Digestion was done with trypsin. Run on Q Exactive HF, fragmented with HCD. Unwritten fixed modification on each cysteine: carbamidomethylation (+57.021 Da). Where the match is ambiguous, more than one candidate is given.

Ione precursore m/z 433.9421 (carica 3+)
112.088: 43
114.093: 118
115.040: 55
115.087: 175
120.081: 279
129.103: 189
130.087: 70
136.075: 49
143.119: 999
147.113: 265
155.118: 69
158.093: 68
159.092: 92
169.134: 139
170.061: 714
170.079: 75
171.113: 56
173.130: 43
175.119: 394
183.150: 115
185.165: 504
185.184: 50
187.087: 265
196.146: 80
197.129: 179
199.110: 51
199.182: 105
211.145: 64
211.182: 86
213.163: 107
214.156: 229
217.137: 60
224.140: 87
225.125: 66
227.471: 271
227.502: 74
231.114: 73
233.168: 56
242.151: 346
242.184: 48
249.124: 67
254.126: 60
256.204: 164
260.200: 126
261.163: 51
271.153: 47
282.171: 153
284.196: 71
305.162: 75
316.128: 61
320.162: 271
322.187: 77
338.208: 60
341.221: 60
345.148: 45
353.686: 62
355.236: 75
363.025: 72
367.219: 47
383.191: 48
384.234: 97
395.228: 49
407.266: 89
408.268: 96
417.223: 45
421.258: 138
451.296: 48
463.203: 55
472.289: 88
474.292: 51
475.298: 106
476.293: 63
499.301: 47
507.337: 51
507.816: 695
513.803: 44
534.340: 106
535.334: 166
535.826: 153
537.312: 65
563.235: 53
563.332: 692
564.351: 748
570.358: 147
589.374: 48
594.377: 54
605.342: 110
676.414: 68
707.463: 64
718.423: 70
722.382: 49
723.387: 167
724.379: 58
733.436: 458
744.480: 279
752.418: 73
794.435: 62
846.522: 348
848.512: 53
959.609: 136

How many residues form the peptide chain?
11 residues.

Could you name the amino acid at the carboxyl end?
K, lysine.

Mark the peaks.
- y1, 147.11
- y4, 563.33
- y4(2+), 282.17
- y5, 676.41
- y6, 733.44
- y6(2+), 367.22
- y7, 846.52
- y8, 959.61
- b2, 213.16
- b3, 341.22
- y1-H2O, 129.10
- y1-NH3, 130.09
- y3-NH3(2+), 225.13
- y9-NH3(2+), 535.83
- a2, 185.17
- int. LLG, 284.20
- int. LQL, 355.24
- int. PYR, 417.22
- imm. R-NH3, 112.09
- imm. Y, 136.08

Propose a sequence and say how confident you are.
VLQLLGLPYRK - 0.99

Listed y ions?
y1, y4, y5, y6, y7 and y8.

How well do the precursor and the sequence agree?
Referenced to the computed m/z of 433.9431, the error is -2.3 ppm.

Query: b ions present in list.
b2 and b3.